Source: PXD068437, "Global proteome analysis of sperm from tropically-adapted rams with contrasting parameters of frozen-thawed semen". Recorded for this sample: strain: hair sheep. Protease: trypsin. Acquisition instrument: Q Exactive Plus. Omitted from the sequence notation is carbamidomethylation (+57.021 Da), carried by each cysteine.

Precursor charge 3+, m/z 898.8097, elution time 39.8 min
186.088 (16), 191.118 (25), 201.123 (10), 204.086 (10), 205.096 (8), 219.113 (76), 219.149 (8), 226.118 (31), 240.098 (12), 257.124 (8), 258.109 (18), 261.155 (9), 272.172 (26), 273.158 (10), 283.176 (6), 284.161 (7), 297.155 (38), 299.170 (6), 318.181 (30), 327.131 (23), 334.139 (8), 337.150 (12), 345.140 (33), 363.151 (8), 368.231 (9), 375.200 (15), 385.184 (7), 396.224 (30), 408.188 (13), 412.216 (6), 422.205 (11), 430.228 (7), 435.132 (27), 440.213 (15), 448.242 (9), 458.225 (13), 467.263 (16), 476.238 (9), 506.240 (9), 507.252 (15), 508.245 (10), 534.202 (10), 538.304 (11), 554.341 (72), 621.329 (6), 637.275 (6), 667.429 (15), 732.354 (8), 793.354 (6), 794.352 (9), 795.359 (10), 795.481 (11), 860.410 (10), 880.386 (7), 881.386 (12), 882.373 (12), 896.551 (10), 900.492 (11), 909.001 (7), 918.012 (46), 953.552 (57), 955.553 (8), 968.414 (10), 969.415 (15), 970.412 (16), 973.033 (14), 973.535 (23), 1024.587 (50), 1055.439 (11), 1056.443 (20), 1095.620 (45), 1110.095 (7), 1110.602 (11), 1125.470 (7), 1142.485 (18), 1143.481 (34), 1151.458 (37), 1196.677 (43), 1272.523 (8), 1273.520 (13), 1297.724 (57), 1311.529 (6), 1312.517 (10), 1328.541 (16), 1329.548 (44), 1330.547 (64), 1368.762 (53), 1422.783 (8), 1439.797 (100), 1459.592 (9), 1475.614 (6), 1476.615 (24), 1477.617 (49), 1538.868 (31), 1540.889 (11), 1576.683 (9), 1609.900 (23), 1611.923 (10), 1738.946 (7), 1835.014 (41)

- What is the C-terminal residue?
  R = arginine.

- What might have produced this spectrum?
  SSTSLGQAQPQAVAATTAAGTQLPGKPR
Estimated confidence: 99%

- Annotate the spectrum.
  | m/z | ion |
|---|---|
| 186.09 | int. GQ |
| 201.12 | int. SL |
| 226.12 | int. QP |
| 257.12 | int. GQA |
| 258.11 | b3-H2O |
| 272.17 | y2 |
| 283.18 | int. PGK |
| 297.16 | int. AQP |
| 299.17 | int. LGQ |
| 345.14 | b4-H2O |
| 363.15 | b4 |
| 385.18 | int. GQAQ |
| 396.22 | int. PQAV |
| 448.24 | a5 |
| 458.23 | b5-H2O |
| 467.26 | int. PQAVA |
| 476.24 | b5 |
| 554.34 | y5 |
| 667.43 | y6 |
| 732.35 | b8 |
| 795.48 | y7 |
| 860.41 | b9 |
| 909.00 | y19-H2O(2+) |
| 918.01 | y19(2+) |
| 953.55 | y9 |
| 973.03 | y20-H2O(2+) |
| 973.54 | y20-NH3(2+) |
| 1024.59 | y10 |
| 1095.62 | y11 |
| 1110.10 | y23(2+) |
| 1110.60 | y23(2+)+i |
| 1196.68 | y12 |
| 1297.72 | y13 |
| 1368.76 | y14 |
| 1422.78 | y15-NH3 |
| 1439.80 | y15 |
| 1538.87 | y16 |
| 1609.90 | y17 |
| 1835.01 | y19 |

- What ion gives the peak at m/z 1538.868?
  m/z 1538.868 is due to y16, that is, the last 16 residues (VAATTAAGTQLPGKPR), charge 1+.

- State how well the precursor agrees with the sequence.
  Taking 898.8105 as the calculated m/z, the error equals -0.9 ppm.

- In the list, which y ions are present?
  y2, y5, y6, y7, y9, y10, y11, y12, y13, y14, y15, y16, y17, y19 and y23.

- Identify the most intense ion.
  That's y15 at m/z 1439.797, in other words the last 15 residues (AATTAAGTQLPGKPR), charge 1+.